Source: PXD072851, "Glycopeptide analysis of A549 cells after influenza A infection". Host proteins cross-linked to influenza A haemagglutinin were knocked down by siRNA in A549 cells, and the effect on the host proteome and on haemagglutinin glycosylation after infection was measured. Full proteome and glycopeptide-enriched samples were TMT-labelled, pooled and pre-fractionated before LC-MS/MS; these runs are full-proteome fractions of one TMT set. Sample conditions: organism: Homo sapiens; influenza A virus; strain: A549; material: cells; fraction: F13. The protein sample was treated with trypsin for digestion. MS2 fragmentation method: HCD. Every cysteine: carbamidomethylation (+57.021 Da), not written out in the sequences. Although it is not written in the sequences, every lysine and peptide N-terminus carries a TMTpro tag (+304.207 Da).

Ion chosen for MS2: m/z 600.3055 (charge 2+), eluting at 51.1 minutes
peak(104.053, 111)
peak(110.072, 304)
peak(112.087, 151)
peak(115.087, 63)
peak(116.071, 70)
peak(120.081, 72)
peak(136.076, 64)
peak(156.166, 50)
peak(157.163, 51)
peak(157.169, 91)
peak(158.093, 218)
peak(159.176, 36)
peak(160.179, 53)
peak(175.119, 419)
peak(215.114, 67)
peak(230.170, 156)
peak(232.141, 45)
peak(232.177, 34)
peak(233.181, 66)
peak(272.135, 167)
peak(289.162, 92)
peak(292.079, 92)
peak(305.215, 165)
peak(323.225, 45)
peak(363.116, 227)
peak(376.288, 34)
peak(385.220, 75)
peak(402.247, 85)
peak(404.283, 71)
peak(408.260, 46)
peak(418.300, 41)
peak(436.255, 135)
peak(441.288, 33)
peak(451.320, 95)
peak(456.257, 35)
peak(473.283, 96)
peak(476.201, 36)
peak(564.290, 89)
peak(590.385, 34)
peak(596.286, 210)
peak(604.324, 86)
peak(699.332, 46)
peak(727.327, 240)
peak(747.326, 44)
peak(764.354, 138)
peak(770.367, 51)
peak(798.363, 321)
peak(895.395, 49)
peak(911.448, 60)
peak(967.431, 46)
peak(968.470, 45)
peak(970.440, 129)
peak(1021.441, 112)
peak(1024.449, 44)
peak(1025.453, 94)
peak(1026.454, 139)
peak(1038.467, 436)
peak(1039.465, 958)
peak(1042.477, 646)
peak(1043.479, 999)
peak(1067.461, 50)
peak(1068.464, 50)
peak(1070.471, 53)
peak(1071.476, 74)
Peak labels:
y1 +R: 175.119
y2 +G: 232.141
y3 +G: 289.162
y4 +L: 402.247
y5 +A: 473.283
y6 +M: 604.324
y7 +C: 764.354
b1 +M: 436.255
b2 +C: 596.286
b3 +M: 727.327
b4 +A: 798.363
b5 +L: 911.448
b6 +G: 968.470
y1-NH3: 158.093
y2-NH3: 215.114
y3-NH3: 272.135
y4-NH3: 385.220
y5-NH3: 456.257
y7-NH3: 747.326
a1: 408.260
a3: 699.332
a4: 770.367
int. CMA: 363.116
int. CMAL: 476.201
immonium M: 104.053
immonium R-NH3: 112.087
cleaved tag: 305.215
Sequence: MCMALGGR 99%
Elemental formula: C42[13C]7H87N13[15N]2O13S3
Precursor mass error: +1.6 ppm
Bonds covered: 7 of 7
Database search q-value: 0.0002
Taxon: Homo sapiens
Observed mass: 1198.596 Da
Stretches of unproven order: none